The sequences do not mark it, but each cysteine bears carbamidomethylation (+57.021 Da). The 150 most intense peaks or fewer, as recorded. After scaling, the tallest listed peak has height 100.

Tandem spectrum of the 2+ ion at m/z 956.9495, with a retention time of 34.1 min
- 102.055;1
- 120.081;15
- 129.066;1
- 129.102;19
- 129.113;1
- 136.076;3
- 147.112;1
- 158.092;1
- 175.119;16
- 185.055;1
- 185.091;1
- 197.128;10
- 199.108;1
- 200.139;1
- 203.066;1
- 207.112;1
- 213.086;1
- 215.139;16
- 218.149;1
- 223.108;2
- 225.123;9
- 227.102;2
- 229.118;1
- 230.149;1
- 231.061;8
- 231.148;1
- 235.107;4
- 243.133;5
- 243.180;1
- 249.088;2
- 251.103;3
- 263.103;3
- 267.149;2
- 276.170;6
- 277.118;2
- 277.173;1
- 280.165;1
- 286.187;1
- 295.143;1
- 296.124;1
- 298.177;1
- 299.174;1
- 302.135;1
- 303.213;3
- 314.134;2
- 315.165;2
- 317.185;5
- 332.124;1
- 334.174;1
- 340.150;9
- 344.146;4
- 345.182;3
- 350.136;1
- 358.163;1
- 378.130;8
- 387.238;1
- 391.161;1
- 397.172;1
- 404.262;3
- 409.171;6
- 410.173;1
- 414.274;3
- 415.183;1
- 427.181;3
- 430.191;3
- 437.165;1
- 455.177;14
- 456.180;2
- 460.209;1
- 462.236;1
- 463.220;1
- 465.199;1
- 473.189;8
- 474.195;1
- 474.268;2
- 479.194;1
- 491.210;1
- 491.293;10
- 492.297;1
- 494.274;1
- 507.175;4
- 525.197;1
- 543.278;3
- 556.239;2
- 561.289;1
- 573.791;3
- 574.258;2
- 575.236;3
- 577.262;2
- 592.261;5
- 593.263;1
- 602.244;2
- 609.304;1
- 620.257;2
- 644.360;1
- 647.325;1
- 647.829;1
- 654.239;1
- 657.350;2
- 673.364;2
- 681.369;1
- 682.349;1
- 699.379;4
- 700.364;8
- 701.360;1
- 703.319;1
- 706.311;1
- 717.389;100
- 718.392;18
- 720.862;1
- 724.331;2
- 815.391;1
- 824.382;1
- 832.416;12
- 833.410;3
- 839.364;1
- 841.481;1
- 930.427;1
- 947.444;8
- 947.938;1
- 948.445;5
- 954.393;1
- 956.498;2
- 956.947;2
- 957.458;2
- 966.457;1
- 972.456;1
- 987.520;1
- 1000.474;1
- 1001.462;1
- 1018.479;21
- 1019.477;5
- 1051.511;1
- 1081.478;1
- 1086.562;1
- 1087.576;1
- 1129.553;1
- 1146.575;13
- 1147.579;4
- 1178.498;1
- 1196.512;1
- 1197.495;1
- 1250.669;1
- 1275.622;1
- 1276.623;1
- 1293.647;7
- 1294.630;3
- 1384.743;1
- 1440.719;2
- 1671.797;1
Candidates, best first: {"EIDDFFKADDPESTKR": 0.99}
Modified residues: none | Chemical formula: C83H125N21O31 | Precursor error: -0.3 ppm | Share of listed intensity explained: 76% | Bond coverage: 13 of 15 | Order not fixed by the main ion series: E1-I2, P11-E12
Fragment matches:
717.389 y6+
1018.479 y9+
718.392 y6+ isotope
215.139 a2+
175.119 y1+
120.081 Imm-F
455.177 b4-H2O+
1146.575 y10+
832.416 y7+
491.293 y4+
340.150 b3-H2O+
225.123 b2-H2O+
947.444 y8+
700.364 y6-NH3+
473.189 b4+
378.130 internal DDF
231.061 internal DD
1293.647 y11+
276.170 internal FK
317.185 internal STK
1019.477 y9+ isotope
592.261 a5+
948.445 y8+ isotope
243.133 b2+
699.379 y6-H2O+
1147.579 y10+ isotope
235.107 internal DF-CO
344.146 internal IDD
430.191 internal KADD
543.278 internal PESTK
573.791 y10++
263.103 internal DF
303.213 y2+
404.262 y3+
267.149 internal FF-CO
474.268 y4-NH3+
620.257 b5+
1440.719 y12+
456.180 b4-H2O+ isotope
227.102 internal PE
315.165 internal KAD
956.947 prec++
602.244 b5-H2O+
314.134 internal PES
815.391 y7-NH3+
358.163 b3+
494.274 internal FFKA
647.325 y11++
525.197 internal DDFF
229.118 internal ID
1196.512 b10+
102.055 a1+
1276.623 y11-NH3+
295.143 internal FF
286.187 y2-NH3+
299.174 internal STK-H2O
158.092 y1-NH3+
203.066 internal DD-CO
410.173 internal DFF
1178.498 b10-H2O+
185.091 internal DP-CO
1129.553 y10-NH3+
1000.474 y9-H2O+
1081.478 b9+
296.124 internal PES-H2O
720.862 y12++
415.183 internal PEST
230.149 internal TK
200.139 internal KA
1001.462 y9-NH3+
199.108 internal PE-CO
277.173 internal FK isotope
213.086 internal DP
492.297 y4+ isotope
387.238 y3-NH3+
474.195 b4+ isotope
647.829 y11++ isotope
593.263 a5+ isotope
129.113 Imm-R
462.236 internal FKAD
966.457 b8+
1275.622 y11-H2O+

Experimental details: Recorded for this sample: run type: standard. Fragmentation was done with HCD. Origin: chemical peptide synthesis.